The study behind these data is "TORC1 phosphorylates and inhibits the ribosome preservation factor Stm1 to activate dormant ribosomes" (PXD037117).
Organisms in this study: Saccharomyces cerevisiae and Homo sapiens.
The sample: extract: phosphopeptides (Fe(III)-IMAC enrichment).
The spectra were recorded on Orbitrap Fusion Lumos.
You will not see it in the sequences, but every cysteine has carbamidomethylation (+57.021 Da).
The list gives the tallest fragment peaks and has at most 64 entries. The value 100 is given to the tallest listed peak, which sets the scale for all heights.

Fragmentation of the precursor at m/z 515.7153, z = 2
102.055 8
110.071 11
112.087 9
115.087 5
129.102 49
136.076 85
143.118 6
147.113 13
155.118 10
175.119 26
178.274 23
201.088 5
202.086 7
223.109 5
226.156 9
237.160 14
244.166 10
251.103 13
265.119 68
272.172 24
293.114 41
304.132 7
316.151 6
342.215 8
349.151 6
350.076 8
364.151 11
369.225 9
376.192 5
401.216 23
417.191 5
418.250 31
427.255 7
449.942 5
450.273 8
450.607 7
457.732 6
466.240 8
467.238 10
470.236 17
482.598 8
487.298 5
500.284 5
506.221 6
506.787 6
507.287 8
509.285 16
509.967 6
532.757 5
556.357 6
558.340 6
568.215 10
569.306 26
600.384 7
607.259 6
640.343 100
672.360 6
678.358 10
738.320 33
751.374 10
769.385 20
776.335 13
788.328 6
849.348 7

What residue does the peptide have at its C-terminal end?
Arginine, written R.

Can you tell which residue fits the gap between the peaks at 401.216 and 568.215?
Spacing 166.999 -> serine (S) with phosphorylation, residue mass 166.998.

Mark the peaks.
175.119 y1 +R | 401.216 y3 +PE | 568.215 y4 +S[Phospho] | 738.320 y6 +AV | 293.114 b2 +YE | 364.151 b3 +A | 470.236 y4-H3PO4 | 569.306 y5-H3PO4 | 640.343 y6-H3PO4 | 769.385 y7-H3PO4 | 849.348 y7-H2O | 265.119 a2 | 201.088 internal EA | 102.055 imm E | 112.087 imm R-NH3 | 136.076 imm Y

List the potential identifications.
YEAVS[Phospho]PER (0.99)

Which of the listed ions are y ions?
y1, y3, y4 and y6.